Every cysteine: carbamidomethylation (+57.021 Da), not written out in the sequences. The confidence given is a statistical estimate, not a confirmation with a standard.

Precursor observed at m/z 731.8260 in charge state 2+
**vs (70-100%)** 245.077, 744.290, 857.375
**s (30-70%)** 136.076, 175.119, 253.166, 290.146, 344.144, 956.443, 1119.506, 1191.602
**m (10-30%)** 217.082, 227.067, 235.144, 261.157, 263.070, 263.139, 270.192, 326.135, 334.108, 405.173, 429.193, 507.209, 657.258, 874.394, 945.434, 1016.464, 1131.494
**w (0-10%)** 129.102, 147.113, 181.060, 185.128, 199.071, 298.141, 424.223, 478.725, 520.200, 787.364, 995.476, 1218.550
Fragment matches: y1+ = 175.119, y2+ = 290.146, y3+ = 405.173, y4+ = 520.200, y5+ = 657.258, y6+ = 744.290, y7+ = 857.375, y7++ = 429.193, y8+ = 956.443, y8++ = 478.725, y9+ = 1119.506, b2+ = 245.077, b3+ = 344.144, b4+ = 507.209, b2-H2O+ = 227.067, b3-H2O+ = 326.135, a2+ = 217.082, VY-CO internal = 235.144, VY internal = 263.139, immonium Y = 136.076
Call: EDVYVLSHDDDR
Certainty: 99%
PTMs: none | Formula: C61H91N17O25 | Mass error: +0.2 ppm | Backbone bonds with an ion: 10 of 11 | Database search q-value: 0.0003 | Organism: Bacillus amyloliquefaciens | Neutral mass: 1461.637 Da | Order taken from the database: E1-D2

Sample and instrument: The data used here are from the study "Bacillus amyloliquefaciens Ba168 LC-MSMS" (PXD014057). Sample: Bacillus amyloliquefaciens. The sample: strain: Ba168 (CGMCC 6462); material: culture supernatant proteins; medium: inorganic nitrogen medium (glucose, ammonium sulfate); time: 72 h; extract: ammonium sulfate precipitate, tryptic digest. The protein sample was treated with trypsin for digestion. Spectrometer: Q Exactive.